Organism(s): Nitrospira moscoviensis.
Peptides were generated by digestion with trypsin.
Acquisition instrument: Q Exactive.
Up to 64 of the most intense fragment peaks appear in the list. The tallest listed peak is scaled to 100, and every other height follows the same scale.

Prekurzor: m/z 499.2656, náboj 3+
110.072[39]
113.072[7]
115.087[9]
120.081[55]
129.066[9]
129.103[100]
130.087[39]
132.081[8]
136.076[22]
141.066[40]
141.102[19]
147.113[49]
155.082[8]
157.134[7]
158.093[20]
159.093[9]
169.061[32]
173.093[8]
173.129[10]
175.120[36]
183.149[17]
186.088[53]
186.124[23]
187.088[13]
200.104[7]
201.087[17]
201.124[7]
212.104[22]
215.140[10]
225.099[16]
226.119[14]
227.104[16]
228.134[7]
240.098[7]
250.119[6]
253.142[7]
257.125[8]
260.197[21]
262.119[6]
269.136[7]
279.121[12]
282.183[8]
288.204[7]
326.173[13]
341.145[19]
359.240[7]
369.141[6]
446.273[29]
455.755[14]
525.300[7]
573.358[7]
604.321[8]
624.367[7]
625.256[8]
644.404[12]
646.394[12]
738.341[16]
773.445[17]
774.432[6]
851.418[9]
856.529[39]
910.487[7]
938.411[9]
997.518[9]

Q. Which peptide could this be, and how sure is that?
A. ANAEISHEAAELLK (confident)

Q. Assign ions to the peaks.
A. 110.072 [H immonium]; 129.103 [y1-H2O]; 130.087 [y1-NH3]; 147.113 [y1]; 158.093 [a2]; 169.061 [b2-NH3]; 186.088 [b2]; 240.098 [b3-NH3]; 257.125 [b3]; 260.197 [y2]; 369.141 [b4-NH3]; 455.755 [y8²⁺]; 573.358 [y5]; 644.404 [y6]; 773.445 [y7]